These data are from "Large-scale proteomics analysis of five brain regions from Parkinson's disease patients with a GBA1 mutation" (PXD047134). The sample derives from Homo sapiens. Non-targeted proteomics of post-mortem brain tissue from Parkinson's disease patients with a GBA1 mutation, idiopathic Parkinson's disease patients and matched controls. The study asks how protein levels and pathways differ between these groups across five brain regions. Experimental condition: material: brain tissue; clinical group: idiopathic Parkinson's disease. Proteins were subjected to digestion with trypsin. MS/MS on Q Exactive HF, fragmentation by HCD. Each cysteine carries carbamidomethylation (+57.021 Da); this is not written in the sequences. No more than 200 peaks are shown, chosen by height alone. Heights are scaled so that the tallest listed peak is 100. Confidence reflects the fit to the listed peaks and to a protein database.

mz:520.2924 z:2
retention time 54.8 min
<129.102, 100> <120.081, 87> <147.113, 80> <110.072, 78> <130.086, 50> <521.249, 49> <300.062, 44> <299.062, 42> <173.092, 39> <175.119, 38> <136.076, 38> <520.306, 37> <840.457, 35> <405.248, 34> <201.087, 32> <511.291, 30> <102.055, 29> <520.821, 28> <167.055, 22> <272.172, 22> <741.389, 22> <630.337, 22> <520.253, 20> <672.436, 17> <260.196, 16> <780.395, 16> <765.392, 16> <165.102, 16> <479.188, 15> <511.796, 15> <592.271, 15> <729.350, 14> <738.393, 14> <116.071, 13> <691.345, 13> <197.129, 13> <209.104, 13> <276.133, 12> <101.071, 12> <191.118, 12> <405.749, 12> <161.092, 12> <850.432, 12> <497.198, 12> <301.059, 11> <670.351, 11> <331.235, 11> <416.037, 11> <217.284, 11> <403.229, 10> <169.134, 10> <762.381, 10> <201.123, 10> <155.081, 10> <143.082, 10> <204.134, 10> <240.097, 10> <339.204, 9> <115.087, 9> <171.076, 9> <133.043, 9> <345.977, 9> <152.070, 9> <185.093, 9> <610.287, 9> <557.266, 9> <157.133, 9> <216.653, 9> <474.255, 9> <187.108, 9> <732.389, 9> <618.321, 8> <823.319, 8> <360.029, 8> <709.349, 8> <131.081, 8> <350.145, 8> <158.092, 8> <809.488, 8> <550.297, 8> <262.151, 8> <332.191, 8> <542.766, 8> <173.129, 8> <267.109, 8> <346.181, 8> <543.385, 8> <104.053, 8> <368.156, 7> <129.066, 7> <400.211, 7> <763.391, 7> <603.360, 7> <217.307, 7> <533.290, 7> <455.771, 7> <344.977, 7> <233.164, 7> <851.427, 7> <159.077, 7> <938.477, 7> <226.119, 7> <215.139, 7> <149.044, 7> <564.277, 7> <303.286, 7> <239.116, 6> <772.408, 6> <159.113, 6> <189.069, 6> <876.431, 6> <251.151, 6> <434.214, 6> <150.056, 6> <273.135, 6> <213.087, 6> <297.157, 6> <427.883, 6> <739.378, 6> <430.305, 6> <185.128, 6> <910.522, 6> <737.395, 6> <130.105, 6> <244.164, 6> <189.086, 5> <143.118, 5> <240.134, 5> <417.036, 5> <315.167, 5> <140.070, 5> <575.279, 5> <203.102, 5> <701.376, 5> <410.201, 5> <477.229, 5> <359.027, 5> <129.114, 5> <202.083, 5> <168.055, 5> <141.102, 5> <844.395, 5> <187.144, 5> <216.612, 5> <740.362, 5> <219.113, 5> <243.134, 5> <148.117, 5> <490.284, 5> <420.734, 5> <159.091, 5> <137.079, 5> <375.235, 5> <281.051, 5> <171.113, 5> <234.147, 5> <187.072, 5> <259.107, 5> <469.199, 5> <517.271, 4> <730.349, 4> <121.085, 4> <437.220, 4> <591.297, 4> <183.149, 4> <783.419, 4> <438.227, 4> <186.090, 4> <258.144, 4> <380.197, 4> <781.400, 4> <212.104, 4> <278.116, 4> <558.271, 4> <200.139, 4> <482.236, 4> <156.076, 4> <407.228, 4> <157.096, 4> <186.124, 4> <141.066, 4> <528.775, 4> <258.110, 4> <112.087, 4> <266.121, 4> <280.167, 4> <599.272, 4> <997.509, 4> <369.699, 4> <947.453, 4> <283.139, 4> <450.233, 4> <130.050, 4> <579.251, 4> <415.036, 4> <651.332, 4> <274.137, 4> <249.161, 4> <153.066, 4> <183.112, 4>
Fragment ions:
mz,ion
102.055,a1
110.072,immonium H
129.102,y1-H2O
130.086,y1-NH3
147.113,y1
148.117,y1 13C
203.102,a2
213.087,b2-H2O
240.097,b4-H2O++
260.196,y2
331.235,y3
350.145,b3-H2O
368.156,b3
405.248,y7++
405.749,y7++ 13C
430.305,y4
455.771,y8++
479.188,b4-H2O
497.198,b4
511.291,prec-H2O++
511.796,prec-H2O++ 13C
543.385,y5
592.271,b5-H2O
610.287,b5
672.436,y6
691.345,b6-H2O
709.349,b6
762.381,b7-H2O
763.391,b7-H2O 13C
780.395,b7
781.400,b7 13C
809.488,y7
Sequences that fit:
1. ETHEIVAIK (confidence 50%)
2. ETHEIVALK (confidence 50%)
The I/L forms fit the peaks equally well.
Observed mass: 1038.570 Da